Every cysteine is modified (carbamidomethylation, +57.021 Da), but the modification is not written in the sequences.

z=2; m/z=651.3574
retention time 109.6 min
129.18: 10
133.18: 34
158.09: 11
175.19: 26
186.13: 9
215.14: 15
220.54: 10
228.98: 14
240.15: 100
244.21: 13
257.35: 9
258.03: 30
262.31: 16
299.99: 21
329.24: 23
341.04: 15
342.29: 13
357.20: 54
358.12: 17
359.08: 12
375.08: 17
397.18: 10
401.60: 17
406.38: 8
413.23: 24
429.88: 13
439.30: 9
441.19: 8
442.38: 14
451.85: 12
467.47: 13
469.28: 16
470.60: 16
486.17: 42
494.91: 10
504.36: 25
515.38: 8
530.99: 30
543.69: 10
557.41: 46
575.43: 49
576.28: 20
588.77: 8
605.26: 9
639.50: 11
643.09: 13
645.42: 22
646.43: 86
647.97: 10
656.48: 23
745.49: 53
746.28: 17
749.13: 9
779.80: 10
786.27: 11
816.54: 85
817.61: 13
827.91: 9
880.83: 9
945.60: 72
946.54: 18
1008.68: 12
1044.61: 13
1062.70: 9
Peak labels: 175.19: y1; 262.31: y2; 504.36: y4; 575.43: y5; 646.43: y6; 745.49: y7; 816.54: y8; 945.60: y9; 1044.61: y10; 357.20: b3; 486.17: b4; 557.41: b5; 656.48: b6; 244.21: y2-H2O; 240.15: b2-H2O; 329.24: a3; 358.12: b3 isotope; 576.28: y5 isotope; 817.61: y8 isotope; 946.54: y9 isotope
Possible sequences:
* [Carbamyl]-TLVEAVAAELSR [90%]
Theoretical neutral mass: 1300.6987 Da; Error: +1.2 ppm; Intensity explained: 57%; Bond coverage: 9 of 11; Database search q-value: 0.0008

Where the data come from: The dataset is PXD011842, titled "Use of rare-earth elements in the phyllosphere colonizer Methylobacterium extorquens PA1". The material is from Methylorubrum extorquens PA1. Recorded for this sample: strain: PA1; material: bacterial cells; setting: in planta (Arabidopsis thaliana phyllosphere). Proteins were digested with trypsin. Measured on Orbitrap Fusion (HCD). Fragment tolerance: 0.5 m/z.